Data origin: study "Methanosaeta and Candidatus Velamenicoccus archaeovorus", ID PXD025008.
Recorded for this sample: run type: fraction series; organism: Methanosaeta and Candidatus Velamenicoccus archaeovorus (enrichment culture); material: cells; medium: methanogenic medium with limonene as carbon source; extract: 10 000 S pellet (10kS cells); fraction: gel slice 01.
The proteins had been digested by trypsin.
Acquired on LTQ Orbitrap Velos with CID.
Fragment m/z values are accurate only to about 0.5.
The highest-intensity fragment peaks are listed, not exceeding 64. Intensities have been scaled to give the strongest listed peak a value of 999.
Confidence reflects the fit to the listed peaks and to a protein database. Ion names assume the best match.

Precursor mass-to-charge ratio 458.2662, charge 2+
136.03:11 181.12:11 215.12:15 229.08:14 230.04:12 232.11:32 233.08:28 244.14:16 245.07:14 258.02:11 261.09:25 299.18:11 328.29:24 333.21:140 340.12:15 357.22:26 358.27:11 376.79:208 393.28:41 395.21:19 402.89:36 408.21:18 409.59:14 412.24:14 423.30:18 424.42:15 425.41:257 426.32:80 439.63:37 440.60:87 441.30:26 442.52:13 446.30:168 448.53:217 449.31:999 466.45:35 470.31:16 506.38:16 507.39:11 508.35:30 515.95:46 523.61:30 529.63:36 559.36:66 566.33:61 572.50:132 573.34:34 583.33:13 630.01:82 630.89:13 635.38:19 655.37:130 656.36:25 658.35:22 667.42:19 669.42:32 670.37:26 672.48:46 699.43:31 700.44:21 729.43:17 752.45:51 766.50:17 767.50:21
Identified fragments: y2+ +GR at 232.11, y3+ +T at 333.21, y4+ +L at 446.30, y5+ +L at 559.36, y6+ +L at 672.48, b3+ +QDL at 357.22, y6-NH3+ at 655.37, b5-NH3+ at 566.33, precursor-H2O++ at 449.31, y6-NH3+ M+1 at 656.36
Likeliest peptide: QDLLLTGR (98%)
Modified residues: none
Formula: C39H70N12O13
Calculated monoisotopic mass: 914.5185 Da
Mass error: -0.7 ppm
Bond coverage: 5 of 7
Precursor neutral mass: 914.518 Da